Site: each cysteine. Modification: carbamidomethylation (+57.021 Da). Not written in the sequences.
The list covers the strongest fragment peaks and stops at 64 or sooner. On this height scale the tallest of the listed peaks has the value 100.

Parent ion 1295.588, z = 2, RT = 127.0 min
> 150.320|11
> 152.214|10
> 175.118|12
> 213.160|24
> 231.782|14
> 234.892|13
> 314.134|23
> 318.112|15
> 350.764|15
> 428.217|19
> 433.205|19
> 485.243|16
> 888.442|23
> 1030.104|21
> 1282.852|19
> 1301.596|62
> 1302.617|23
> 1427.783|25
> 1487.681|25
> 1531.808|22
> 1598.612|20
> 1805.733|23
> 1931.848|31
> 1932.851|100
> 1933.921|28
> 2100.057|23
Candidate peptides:
* LVMEGEPTDMSVYSYVQLDGDNK, probable, 90%
Formula: C111H172N26O41S2 | Observed mass: 2589.161 Da | Order not fixed by the main ion series: L1-V2, M3-E6, P7-M10, S11-V12, Y13-Y15, V16-D19, G20-K23
Assigned peaks:
- 433.205: y(4)
- 888.442: y(8)
- 1301.596: y(11)
- 1487.681: y(13)
- 1931.848: y(17)
- 213.160: b(2)
- 314.134: internal-PTD
- 318.112: internal-MEG

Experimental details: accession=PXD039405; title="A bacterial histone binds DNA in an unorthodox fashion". Conditions of this sample: organism: Bdellovibrio bacteriovorus; material: cells; extract: whole cell extract; method: Q Exactive, HCD, 120 min gradient. Protease used: trypsin. Peptide fragmentation: HCD.